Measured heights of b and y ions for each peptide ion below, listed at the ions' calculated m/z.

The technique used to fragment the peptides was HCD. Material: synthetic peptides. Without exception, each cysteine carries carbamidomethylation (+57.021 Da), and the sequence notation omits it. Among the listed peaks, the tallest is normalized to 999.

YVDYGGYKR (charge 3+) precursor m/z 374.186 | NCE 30
175.119 / 533 y1
262.153 / 86 y4^2
263.139 / 24 b2
290.664 / 268 y5^2
303.214 / 51 y2
372.195 / 448 y6^2
378.166 / 13 b3
429.709 / 255 y7^2
466.277 / 70 y3
479.243 / 69 y8^2
523.299 / 172 y4
580.320 / 999 y5
743.383 / 253 y6
858.410 / 222 y7

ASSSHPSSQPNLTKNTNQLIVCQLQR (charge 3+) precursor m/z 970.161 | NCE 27
175.119 / 140 y1
470.199 / 586 b5
597.281 / 93 b12^2
704.351 / 219 y5
768.874 / 132 b15^2
803.419 / 354 y6
807.941 / 107 y13^2
869.375 / 288 b9
876.419 / 89 b17^2
916.503 / 378 y7
940.448 / 146 b18^2
996.990 / 173 b19^2
1020.555 / 232 y17^2
1029.587 / 293 y8
1053.532 / 161 b20^2
1080.470 / 133 b11
1103.067 / 142 b21^2
1157.646 / 99 y9
1193.555 / 173 b12
1220.142 / 999 y21^2
1271.689 / 154 y10
1294.602 / 106 b13
1486.779 / 140 y12

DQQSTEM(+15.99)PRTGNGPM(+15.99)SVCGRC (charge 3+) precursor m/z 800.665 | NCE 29
179.048 / 263 y1
244.093 / 966 b2
372.151 / 285 b3
392.171 / 98 y3
459.183 / 131 b4
491.699 / 86 y8^2
520.210 / 93 y9^2
552.202 / 265 y4
651.270 / 85 y5
738.302 / 251 y6
782.843 / 937 y14^2
856.360 / 350 y15^2
920.881 / 347 y16^2
971.405 / 380 y17^2
982.390 / 81 y8
1014.921 / 999 y18^2
1039.412 / 98 y9
1078.951 / 637 y19^2

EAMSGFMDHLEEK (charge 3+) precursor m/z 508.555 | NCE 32
147.113 / 196 y1
201.087 / 141 b2
276.155 / 299 y2
328.174 / 53 y5^2
385.688 / 45 y6^2
405.198 / 98 y3
451.208 / 252 y7^2
518.282 / 181 y4
524.742 / 385 y8^2
553.253 / 614 y9^2
560.234 / 33 b10^2
596.769 / 999 y10^2
655.341 / 309 y5
662.289 / 108 y11^2
770.368 / 464 y6
901.408 / 505 y7
1048.477 / 98 y8
1105.498 / 109 y9
1192.530 / 106 y10

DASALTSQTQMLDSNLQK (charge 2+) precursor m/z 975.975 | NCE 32
147.113 / 225 y1
187.071 / 409 b2
274.103 / 547 b3
275.171 / 306 y2
345.140 / 999 b4
388.255 / 230 y3
458.225 / 453 b5
502.298 / 280 y4
559.272 / 275 b6
589.330 / 904 y5
646.304 / 66 b7
653.327 / 32 y11^2
704.357 / 876 y6
774.363 / 59 b8
817.441 / 552 y7
875.411 / 58 b9
948.482 / 580 y8
1003.469 / 32 b10
1076.541 / 305 y9
1134.510 / 38 b11
1177.588 / 747 y10
1305.647 / 230 y11
1392.679 / 689 y12
1493.726 / 709 y13
1606.811 / 157 y14

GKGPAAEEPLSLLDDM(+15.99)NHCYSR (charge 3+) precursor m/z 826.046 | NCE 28
175.119 / 303 y1
186.124 / 615 b2
262.151 / 96 y2
425.214 / 172 y3
482.272 / 215 b6
492.195 / 292 y7^2
519.267 / 108 b11^2
549.708 / 322 y8^2
585.245 / 490 y4
611.315 / 218 b7
663.764 / 272 y10^2
720.306 / 189 y11^2
740.357 / 374 b8
747.378 / 198 b15^2
763.822 / 242 y12^2
836.347 / 376 y6
868.890 / 999 y14^2
933.411 / 355 y15^2
997.933 / 518 y16^2
1033.451 / 459 y17^2
1068.970 / 149 y18^2
1117.496 / 363 y19^2
1146.007 / 728 y20^2
1213.436 / 270 y9

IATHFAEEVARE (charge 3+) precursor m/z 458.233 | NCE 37
148.060 / 72 y1
185.128 / 131 b2
212.121 / 47 b4^2
285.655 / 17 b5^2
304.162 / 114 y2
375.199 / 542 y3
423.235 / 99 b4
474.267 / 630 y4
544.262 / 287 y9^2
570.303 / 66 b5
594.786 / 41 y10^2
603.310 / 460 y5
630.304 / 46 y11^2
641.341 / 52 b6
732.352 / 337 y6
770.383 / 55 b7
803.389 / 931 y7
899.426 / 19 b8
950.458 / 999 y8
1087.517 / 54 y9

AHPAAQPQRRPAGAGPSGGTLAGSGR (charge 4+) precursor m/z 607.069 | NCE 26
209.103 / 401 b2
224.119 / 2 y5^2
280.661 / 7 y6^2
306.156 / 2 b3
319.172 / 3 y3
331.185 / 2 y7^2
376.194 / 42 y4
377.193 / 9 b4
447.231 / 55 y5
448.230 / 13 b5
480.249 / 2 y11^2
550.957 / 2 b17^3
560.315 / 16 y6
569.964 / 2 b18^3
588.972 / 6 b19^3
617.330 / 4 y20^3
622.654 / 24 b20^3
660.349 / 17 b21^3
661.363 / 6 y7
683.695 / 3 y22^3
684.028 / 20 b22^3
703.035 / 3 b23^3
707.374 / 9 y23^3
718.384 / 3 y8
733.890 / 4 b15^2
739.725 / 999 y24^3
775.406 / 2 y9
825.932 / 4 b17^2
854.443 / 3 b18^2
882.954 / 6 b19^2
925.491 / 3 y20^2
933.478 / 22 b20^2
990.020 / 2 b21^2

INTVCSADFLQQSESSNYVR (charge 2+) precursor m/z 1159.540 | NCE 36
175.119 / 671 y1
228.134 / 944 b2
329.182 / 785 b3
551.294 / 160 y4
638.326 / 109 y5
725.358 / 631 y6
854.400 / 172 y7
941.432 / 999 y8
1069.491 / 518 y9
1197.549 / 732 y10
1310.634 / 543 y11
1457.702 / 659 y12
1572.729 / 352 y13
1730.798 / 228 y15
1890.829 / 179 y16

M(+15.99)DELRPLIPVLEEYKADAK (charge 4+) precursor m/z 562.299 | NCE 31
147.113 / 430 y1
218.150 / 999 y2
263.070 / 84 b2
331.152 / 46 b5^2
348.190 / 178 y6^2
379.679 / 88 b6^2
392.112 / 51 b3
404.214 / 264 y4
421.559 / 424 y11^3
436.221 / 234 b7^2
492.763 / 128 b8^2
532.309 / 140 y5
533.774 / 170 y9^2
541.289 / 197 b9^2
583.309 / 187 y10^2
590.823 / 63 b10^2
619.028 / 57 y16^3
631.835 / 942 y11^2
661.297 / 86 b5
662.042 / 77 y17^3
695.372 / 160 y6
700.384 / 241 y18^3
711.887 / 90 b12^2
824.415 / 213 y7
871.434 / 399 b7
953.457 / 285 y8
984.518 / 427 b8
1066.542 / 260 y9
1165.610 / 79 y10
1180.639 / 55 b10

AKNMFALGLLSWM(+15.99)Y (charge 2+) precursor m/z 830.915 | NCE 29
182.081 / 102 y1
200.139 / 100 b2
314.182 / 47 b3
329.117 / 999 y2
445.223 / 63 b4
473.763 / 8 b9^2
515.196 / 229 y3
573.821 / 7 b11^2
592.291 / 106 b5
602.228 / 102 y4
663.328 / 94 b6
666.860 / 18 b12^2
715.312 / 77 y5
740.378 / 17 b13^2
776.412 / 160 b7
828.396 / 14 y6
833.434 / 41 b8
885.417 / 60 y7
946.518 / 114 b9
998.502 / 36 y8
1059.602 / 119 b10
1069.539 / 19 y9
1146.634 / 77 b11
1216.607 / 10 y10
1332.713 / 65 b12

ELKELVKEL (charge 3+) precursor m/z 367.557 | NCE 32
132.102 / 226 y1
243.134 / 508 b2
244.658 / 29 y4^2
261.145 / 54 y2
371.229 / 225 b3
389.239 / 999 y3
488.308 / 316 y4
500.271 / 95 b4
613.356 / 28 b5
712.424 / 42 b6

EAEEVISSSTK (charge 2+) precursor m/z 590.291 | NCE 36
147.113 / 103 y1
201.087 / 257 b2
248.160 / 188 y2
311.674 / 9 y6^2
330.130 / 135 b3
335.193 / 218 y3
422.225 / 275 y4
459.172 / 57 b4
509.257 / 999 y5
622.341 / 949 y6
721.409 / 484 y7
850.452 / 285 y8
979.494 / 176 y9
1050.531 / 35 y10